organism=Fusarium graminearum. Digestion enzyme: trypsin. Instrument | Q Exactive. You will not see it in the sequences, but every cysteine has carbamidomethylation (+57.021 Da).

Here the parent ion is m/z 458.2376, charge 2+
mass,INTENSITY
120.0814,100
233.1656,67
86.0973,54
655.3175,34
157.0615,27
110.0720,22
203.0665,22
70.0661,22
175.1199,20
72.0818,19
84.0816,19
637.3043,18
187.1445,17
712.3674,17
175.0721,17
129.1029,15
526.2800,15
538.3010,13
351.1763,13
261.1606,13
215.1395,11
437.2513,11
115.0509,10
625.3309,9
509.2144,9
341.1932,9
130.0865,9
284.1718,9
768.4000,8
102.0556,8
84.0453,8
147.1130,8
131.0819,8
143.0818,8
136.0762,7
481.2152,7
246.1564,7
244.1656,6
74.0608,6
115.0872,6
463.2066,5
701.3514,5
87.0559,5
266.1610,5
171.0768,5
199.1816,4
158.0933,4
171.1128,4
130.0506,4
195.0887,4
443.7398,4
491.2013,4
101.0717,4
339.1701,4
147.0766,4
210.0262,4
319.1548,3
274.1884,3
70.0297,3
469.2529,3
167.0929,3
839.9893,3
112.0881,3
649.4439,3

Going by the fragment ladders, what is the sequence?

The precursor m/z of 458.2376 at charge 2+ translates to a neutral mass of 914.461 Da.

y series (read from the C-terminus; start 19.018, water plus a proton):
y1 147.1130: +128.0952 = K
y2 284.1718: +137.0588 = H
y3 341.1932: +57.0214 = G
y4 469.2529: +128.0597 = Q
y5 526.2800: +57.0271 = G
y6 655.3175: +129.0375 = E
y7 768.4000: +113.0825 = L/I
MH+ exceeds the last y ion by 147.07, corresponding to F

Sequence matched: FLEGQGHK (theoretical mass 914.461 Da). The steps do not tell L from I, so the letters chosen there are not shown by the ladders.

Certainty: 99%
Labelled peaks:
84.0453  imm. E-H2O
84.0816  imm. K-NH3
86.0973  imm. L/I
101.0717  imm. Q
102.0556  imm. E
110.0720  imm. H
120.0814  imm. F
129.1029  y1-H2O+
130.0865  y1-NH3+
147.1130  y1+
167.0929  int(GH-CO)
195.0887  int(GH)
233.1656  a2+
261.1606  b2+
266.1610  y2-H2O+
284.1718  y2+
319.1548  y6-H2O++
341.1932  y3+
469.2529  y4+
526.2800  y5+
637.3043  y6-H2O+
655.3175  y6+
768.4000  y7+